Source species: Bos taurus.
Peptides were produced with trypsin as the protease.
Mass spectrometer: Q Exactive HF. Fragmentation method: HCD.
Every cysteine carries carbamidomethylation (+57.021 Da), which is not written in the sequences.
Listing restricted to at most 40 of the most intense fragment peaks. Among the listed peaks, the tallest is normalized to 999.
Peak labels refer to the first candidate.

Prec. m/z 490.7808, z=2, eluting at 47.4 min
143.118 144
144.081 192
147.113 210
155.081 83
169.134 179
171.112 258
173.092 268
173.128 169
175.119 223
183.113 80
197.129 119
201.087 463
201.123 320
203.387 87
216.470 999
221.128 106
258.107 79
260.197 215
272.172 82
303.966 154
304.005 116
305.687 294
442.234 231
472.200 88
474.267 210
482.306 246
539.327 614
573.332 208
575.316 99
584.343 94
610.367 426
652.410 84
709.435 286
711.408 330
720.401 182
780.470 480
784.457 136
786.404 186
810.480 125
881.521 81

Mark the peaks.
539.327,y5
780.470,y8
201.087,b2
709.435,y7
173.092,a2
482.306,y4
442.234,b5
175.119,y1
652.410,y6
272.172,y2
258.107,internal EAG

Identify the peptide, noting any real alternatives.
AEAGLGPLPR 99%